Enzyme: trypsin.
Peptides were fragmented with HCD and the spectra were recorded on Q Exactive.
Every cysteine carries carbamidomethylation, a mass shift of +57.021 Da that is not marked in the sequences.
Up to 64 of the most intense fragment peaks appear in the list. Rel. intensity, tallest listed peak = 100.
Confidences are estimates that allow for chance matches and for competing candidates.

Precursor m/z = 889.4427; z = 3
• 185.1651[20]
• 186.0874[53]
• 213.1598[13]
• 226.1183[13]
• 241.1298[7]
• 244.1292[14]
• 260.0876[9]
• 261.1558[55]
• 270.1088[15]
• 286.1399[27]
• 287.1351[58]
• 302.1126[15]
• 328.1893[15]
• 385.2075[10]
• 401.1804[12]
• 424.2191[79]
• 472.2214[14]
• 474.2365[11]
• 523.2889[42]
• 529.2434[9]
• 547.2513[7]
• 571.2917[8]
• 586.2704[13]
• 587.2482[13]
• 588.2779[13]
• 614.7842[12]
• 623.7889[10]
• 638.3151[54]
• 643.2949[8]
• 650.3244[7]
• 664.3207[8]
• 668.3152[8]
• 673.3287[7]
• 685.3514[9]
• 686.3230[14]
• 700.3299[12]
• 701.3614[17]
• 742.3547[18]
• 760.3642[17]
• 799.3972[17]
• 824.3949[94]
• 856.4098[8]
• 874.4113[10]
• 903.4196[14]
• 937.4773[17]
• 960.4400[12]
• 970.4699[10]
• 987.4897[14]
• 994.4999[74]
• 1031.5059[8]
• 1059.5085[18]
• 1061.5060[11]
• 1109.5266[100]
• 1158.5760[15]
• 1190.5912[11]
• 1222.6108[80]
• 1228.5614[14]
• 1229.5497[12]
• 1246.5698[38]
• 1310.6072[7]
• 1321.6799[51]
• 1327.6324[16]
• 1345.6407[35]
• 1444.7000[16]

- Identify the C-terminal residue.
  Lysine (K).

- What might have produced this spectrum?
    GQTPYGGVNLSDGVVLDGLWDVYNK	0.99

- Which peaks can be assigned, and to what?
  261.1558 [y2] | 424.2191 [y3] | 523.2889 [y4] | 638.3151 [y5] | 824.3949 [y6] | 937.4773 [y7] | 994.4999 [y8] | 1109.5266 [y9] | 1222.6108 [y10] | 1321.6799 [y11] | 1190.5912 [y22++] | 186.0874 [b2] | 287.1351 [b3] | 547.2513 [b5] | 760.3642 [b8] | 874.4113 [b9] | 987.4897 [b10] | 1246.5698 [b13] | 1345.6407 [b14] | 1444.7000 [b15] | 244.1292 [y2-NH3] | 270.1088 [b3-NH3] | 529.2434 [b5-H2O] | 587.2482 [b6-NH3] | 742.3547 [b8-H2O] | 970.4699 [b10-NH3] | 1228.5614 [b13-H2O] | 1229.5497 [b13-NH3] | 1327.6324 [b14-H2O] | 185.1651 [internal VL-CO] | 213.1598 [internal VL] | 260.0876 [internal SDG] | 286.1399 [internal LDG] | 302.1126 [internal WD] | 328.1893 [internal VLD] | 385.2075 [internal VLDG] | 401.1804 [internal WDV] | 472.2214 [internal DGLW] | 474.2365 [internal PYGGV] | 588.2779 [internal PYGGVN]

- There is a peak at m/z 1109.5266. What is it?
  Assignment for m/z 1109.5266: y9, i.e. the last 9 residues (DGLWDVYNK), charge 1+.